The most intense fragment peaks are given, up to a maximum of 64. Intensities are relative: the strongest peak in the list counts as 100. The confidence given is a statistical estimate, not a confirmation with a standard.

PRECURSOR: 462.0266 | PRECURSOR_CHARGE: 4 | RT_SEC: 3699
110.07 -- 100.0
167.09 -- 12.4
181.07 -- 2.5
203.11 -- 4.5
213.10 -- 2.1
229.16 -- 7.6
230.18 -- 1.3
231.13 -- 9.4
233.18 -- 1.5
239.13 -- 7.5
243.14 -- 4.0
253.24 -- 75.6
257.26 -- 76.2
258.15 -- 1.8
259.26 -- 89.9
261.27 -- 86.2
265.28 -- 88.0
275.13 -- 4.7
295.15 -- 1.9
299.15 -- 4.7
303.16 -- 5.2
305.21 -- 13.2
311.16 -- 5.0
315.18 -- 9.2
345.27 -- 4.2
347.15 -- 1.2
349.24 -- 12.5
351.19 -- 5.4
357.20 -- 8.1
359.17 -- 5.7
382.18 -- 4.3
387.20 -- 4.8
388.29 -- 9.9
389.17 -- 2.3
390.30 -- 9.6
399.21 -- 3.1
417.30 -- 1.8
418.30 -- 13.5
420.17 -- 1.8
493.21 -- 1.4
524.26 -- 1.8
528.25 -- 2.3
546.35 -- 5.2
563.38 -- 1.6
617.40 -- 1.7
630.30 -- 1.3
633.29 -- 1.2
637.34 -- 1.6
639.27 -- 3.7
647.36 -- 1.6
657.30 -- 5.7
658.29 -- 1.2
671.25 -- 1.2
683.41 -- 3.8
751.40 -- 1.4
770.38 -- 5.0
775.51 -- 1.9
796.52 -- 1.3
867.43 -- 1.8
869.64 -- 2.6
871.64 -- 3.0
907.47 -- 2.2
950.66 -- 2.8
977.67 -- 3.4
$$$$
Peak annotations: 399.21 is y3 | 528.25 is y4 | 657.30 is y5 | 770.38 is y6 | 867.43 is y7 | 418.30 is b1 | 546.35 is b2 | 295.15 is y2-NH3 | 382.18 is y3-NH3 | 390.30 is a1 | 950.66 is a3 | 110.07 is immonium H | 305.21 is cleaved tag
Putative IDs:
1. [+304.2071]-LQK[+304.2071]PLEESHR (prob. 99%)
Modifications: a TMTpro tag on the N-terminus and a TMTpro tag on K3
Formula: C69[13C]14H139N19[15N]4O23
Calculated mass: 1844.0765 Da
Intensity explained: 22%
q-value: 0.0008
Order not fixed by the main ion series: S8-R10

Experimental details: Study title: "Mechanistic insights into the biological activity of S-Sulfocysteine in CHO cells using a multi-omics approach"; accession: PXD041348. The sample is from Cricetulus griseus. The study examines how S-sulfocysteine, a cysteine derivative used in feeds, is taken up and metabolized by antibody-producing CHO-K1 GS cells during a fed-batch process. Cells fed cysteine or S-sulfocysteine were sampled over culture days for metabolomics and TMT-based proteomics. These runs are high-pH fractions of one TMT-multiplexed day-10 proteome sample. The sample: run type: fraction series; strain: CHO-K1 GS; material: cells; extract: tryptic peptides, high pH reversed-phase fraction; fraction: fraction 3. Protein digestion was performed with trypsin. Run on timsTOF Pro.